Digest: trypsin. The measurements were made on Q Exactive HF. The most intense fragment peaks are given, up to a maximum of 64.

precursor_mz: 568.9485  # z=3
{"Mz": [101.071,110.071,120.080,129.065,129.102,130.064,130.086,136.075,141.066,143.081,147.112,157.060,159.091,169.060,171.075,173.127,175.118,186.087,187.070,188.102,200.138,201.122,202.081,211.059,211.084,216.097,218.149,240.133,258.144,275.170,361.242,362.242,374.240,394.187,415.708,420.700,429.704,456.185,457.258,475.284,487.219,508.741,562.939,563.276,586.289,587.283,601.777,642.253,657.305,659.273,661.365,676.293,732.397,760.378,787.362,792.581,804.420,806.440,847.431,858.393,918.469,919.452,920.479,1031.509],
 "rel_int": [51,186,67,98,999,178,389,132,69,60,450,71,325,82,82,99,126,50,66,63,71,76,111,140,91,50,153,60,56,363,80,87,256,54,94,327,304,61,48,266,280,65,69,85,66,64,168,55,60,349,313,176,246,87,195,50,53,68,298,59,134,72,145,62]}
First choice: SNERGDKADAWTVGAK (very high, 99%)
Mods: none | Molecular formula: C71H113N23O26 | Monoisotopic mass: 1703.8227 Da | Error: +0.6 ppm | Intensity explained: 69% | Bond coverage: 12 of 15 | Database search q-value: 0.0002 | Precursor neutral mass: 1703.824 Da | Residues whose order the peaks leave open: S1-N2, E3-R4, G5-D6
Explained peaks:
147.11	y1
218.15	y2
275.17	y3
374.24	y4
475.28	y5
661.37	y6
732.40	y7
847.43	y8
918.47	y9
202.08	b2
487.22	b4
659.27	b6
787.36	b7
394.19	b7 2+
858.39	b8
429.70	b8 2+
129.10	y1-H2O
130.09	y1-NH3
200.14	y2-H2O
201.12	y2-NH3
258.14	y3-NH3
415.71	y8-NH3 2+
642.25	b6-NH3
420.70	b8-H2O 2+
657.31	b12-H2O 2+
562.94	precursor-H2O 3+
563.28	precursor-NH3 3+
101.07	internal GA-CO
129.07	internal GA
187.07	internal AD
159.09	immonium W